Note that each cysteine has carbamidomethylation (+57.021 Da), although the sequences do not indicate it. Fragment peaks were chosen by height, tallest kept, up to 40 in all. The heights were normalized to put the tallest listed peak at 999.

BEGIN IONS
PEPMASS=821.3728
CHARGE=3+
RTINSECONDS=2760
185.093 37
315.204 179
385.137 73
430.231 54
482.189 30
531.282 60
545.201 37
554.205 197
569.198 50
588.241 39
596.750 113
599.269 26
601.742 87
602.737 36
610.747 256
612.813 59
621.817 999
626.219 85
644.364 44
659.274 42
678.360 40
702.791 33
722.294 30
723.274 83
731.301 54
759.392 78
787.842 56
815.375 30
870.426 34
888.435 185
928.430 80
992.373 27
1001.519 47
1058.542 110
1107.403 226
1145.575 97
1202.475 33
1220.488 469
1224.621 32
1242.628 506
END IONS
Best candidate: GHSGDDGPPGDDLPSGIEDITDPAK (prob. 0.99)
Modifications: none
Elemental formula: C102H156N28O43
Monoisotopic mass: 2461.0881 Da
Share of listed intensity explained: 94%
From protein: Pre-mRNA-processing factor 39 (PRPF39, Q86UA1)
Protein positions: 277-301
Organism: Homo sapiens
Residues whose order the peaks leave open: G1-D6, P9-D11, P23-K25
Fragment matches:
mz,ion
185.093,internal PS
315.204,y3
385.137,internal DDGP
430.231,y4
482.189,internal PPGDD
531.282,y5
545.201,b12-H2O++
554.205,b12++
569.198,b6
599.269,internal PSGIED
601.742,b13-H2O++
610.747,b13++
612.813,y12-H2O++
621.817,y12++
626.219,b7
644.364,y6
659.274,b14++
678.360,y13++
702.791,b15++
722.294,b16-H2O++
723.274,b8
731.301,b16++
759.392,y7
787.842,b17++
815.375,precursor-H2O+++
870.426,y17++
888.435,y8
992.373,b11
1001.519,y9
1058.542,y10
1107.403,b12
1145.575,y11
1202.475,b13-H2O
1220.488,b13
1224.621,y12-H2O
1242.628,y12

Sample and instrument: The sample was prepared from Homo sapiens. Fragmentation was carried out by HCD.